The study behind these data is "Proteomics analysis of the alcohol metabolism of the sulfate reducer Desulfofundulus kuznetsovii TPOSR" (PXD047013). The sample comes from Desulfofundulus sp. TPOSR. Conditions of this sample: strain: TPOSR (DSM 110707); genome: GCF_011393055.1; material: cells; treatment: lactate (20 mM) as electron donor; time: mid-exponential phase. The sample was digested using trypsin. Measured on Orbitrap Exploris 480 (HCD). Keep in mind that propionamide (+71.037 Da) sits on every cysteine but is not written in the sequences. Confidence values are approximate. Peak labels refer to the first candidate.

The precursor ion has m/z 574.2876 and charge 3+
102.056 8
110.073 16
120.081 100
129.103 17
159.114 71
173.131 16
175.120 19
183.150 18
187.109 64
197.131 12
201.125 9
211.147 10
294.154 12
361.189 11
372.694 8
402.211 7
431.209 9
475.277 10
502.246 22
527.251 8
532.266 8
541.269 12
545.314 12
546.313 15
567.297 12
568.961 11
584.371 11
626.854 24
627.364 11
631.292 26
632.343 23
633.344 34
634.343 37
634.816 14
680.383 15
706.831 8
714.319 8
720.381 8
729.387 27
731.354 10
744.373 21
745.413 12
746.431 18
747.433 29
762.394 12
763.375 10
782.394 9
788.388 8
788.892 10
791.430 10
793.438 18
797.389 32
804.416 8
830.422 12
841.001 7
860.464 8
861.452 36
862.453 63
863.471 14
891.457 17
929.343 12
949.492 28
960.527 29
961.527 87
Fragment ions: 294.154 [y2 +M(ox)K], 431.209 [y3 +H], 502.246 [y4 +A], 631.292 [y5 +E], 744.373 [y6 +L], 372.694 [y6²⁺], 891.457 [y7 +F], 541.269 [y14³⁺], 197.131 [b2 +VP], 830.422 [b8], 129.103 [y1-H2O], 567.297 [y5-CH4SO], 680.383 [y6-CH4SO], 102.056 [immonium E], 110.073 [immonium H], 120.081 [immonium F]
Proposed peptide: VPLNSDGFFLEAHM(ox)K 0.99
Modified residues: oxidation on M14; Elemental formula: C78H117N19O23S; Calculated monoisotopic mass: 1719.8290 Da; Error: +6.9 ppm; Share of listed intensity explained: 25%; Protein match: 4Fe-4S dicluster domain-containing protein (SAMN02745219_00994, A0A1M6DTC6); Residues: 37-51; Neutral mass: 1719.841 Da; Order not shown by the fragments: L3-F8, M14-K15